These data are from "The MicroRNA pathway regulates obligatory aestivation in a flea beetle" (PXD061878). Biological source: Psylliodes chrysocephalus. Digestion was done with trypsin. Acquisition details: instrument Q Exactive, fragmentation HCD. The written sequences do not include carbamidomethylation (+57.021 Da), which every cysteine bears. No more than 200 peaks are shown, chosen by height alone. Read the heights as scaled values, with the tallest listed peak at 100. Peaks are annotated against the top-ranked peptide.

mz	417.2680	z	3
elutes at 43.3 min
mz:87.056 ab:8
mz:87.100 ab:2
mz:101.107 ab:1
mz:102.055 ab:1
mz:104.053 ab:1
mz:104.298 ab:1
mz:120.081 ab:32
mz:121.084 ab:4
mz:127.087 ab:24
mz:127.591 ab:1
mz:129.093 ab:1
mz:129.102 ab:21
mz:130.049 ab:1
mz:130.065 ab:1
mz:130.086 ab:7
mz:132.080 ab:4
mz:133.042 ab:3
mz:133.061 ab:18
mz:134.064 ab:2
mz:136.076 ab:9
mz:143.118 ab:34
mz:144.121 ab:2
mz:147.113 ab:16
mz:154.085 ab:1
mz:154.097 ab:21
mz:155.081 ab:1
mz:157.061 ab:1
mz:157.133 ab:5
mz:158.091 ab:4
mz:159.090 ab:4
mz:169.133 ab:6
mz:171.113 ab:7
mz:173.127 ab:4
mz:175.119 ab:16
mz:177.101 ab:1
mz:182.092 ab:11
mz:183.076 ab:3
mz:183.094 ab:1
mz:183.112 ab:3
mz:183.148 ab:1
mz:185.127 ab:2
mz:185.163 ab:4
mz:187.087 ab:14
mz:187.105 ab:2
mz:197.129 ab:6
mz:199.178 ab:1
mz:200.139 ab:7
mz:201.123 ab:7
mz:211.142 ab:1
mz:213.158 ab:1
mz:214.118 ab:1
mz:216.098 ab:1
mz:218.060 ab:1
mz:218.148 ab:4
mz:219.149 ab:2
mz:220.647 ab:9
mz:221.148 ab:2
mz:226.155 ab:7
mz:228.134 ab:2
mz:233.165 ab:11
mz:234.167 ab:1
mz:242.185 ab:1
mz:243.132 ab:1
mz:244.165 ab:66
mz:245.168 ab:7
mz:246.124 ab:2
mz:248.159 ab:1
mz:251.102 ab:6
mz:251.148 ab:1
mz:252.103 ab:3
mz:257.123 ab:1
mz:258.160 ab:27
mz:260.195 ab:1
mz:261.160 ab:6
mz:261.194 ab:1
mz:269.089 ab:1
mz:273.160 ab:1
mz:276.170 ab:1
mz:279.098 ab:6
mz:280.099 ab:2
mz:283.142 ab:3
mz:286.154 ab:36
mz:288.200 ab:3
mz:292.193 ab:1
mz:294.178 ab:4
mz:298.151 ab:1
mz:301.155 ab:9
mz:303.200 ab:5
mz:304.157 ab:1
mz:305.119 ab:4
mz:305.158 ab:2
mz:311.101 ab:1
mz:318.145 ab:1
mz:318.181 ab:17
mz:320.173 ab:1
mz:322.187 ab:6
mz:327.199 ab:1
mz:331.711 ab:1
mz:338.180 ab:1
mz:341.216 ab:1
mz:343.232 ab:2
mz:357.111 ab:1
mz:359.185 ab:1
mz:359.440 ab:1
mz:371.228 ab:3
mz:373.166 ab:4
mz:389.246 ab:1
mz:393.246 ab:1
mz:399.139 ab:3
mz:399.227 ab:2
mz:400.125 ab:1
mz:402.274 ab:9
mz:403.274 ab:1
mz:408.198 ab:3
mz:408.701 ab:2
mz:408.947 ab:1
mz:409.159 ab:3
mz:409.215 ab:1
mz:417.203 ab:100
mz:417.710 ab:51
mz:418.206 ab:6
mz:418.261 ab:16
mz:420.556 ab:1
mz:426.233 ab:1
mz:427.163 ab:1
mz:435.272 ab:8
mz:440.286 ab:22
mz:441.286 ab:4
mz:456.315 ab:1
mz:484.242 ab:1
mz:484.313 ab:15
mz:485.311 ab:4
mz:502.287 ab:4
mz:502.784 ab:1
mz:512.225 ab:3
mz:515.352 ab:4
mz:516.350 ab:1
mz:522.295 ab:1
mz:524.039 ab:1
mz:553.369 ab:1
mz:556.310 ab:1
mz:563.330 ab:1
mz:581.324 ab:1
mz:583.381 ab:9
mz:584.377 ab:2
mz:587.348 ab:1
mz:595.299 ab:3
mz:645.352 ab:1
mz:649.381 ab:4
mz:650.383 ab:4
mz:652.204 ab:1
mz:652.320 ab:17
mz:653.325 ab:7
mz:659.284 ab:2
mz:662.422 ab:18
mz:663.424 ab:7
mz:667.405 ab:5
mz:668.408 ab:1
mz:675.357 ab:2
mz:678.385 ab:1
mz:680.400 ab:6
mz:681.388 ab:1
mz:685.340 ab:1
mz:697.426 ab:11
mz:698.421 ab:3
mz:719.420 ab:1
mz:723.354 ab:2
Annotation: 147.113 -> y_1+ +K, 244.165 -> y_2+ +P, 343.232 -> y_3+ +V, 440.286 -> y_4+ +P, 220.647 -> y_4++, 553.369 -> y_5+ +L, 667.405 -> y_6+ +N, 242.185 -> b_2+ +KL, 371.228 -> b_3+ +E, 484.313 -> b_4+ +L, 583.381 -> b_5+ +V, 292.193 -> b_5++, 697.426 -> b_6+ +N, 129.102 -> y_1-H2O+, 130.086 -> y_1-NH3+, 226.155 -> y_2-H2O+, 680.400 -> b_6-NH3+, 101.107 -> a_1+, 456.315 -> a_4+, 294.178 -> int(PVP), 327.199 -> int(LVN), 87.056 -> imm N, 102.055 -> imm E, 221.148 -> y_4++ isotope, 245.168 -> y_2+ isotope, 441.286 -> y_4+ isotope, 668.408 -> y_6+ isotope
Candidates, best first:
1. KLELVNLPVPK | 99%
Molecular formula: C59H104N14O15
Precursor mass error: +1.3 ppm
Share of listed intensity explained: 23%
Bond coverage: 9 of 10
Source protein: Enoyl reductase (ER) domain-containing protein (PSYICH_LOCUS8533, A0A9P0CY39)
Residues: 12-22
Precursor neutral mass: 1248.782 Da